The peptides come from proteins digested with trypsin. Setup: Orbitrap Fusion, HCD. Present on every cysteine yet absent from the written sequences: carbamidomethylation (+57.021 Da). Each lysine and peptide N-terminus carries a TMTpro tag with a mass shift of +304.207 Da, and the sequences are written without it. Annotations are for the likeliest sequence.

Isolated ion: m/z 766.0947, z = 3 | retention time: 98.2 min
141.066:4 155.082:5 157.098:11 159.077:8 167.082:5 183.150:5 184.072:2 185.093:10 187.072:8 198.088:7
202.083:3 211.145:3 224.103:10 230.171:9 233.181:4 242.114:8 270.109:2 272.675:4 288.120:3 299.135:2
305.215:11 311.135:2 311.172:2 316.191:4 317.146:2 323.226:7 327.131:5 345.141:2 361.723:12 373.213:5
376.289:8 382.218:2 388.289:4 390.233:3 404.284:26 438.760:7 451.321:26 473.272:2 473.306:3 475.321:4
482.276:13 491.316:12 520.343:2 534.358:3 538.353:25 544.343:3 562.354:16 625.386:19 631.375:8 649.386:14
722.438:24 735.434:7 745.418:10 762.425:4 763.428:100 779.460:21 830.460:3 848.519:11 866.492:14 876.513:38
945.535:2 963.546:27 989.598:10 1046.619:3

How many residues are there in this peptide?
18 residues in total.

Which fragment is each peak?
141.066 internal-SA-H2O
155.082 internal-GP
157.098 internal-PS-CO
159.077 internal-SA
167.082 internal-PS-H2O
184.072 internal-SN-H2O
185.093 internal-PS
187.072 internal-GE
202.083 internal-SN
224.103 internal-PSG-H2O
242.114 internal-PSG
270.109 internal-TGE-H2O
288.120 internal-TGE
305.215 tag ion
345.141 internal-GTGE
361.723 y(4)²⁺
376.289 a(1)
390.233 y(5)²⁺
404.284 b(1)
451.321 y(1)
473.272 y(7)-H2O²⁺
473.306 b(2)-H2O
482.276 y(7)²⁺
491.316 b(2)
520.343 y(2)-H2O
534.358 a(3)
538.353 y(2)
544.343 b(3)-H2O
562.354 b(3)
625.386 y(3)
631.375 b(4)-H2O
649.386 b(4)
722.438 y(4)
735.434 a(5)
745.418 b(5)-H2O
763.428 b(5)
779.460 y(5)
848.519 a(6)
866.492 y(6)
876.513 b(6)
945.535 y(7)-H2O
963.546 y(7)
989.598 b(7)
1046.619 b(8)

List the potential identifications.
VSASNILGTGEPSGPSSK
Conf.: 99%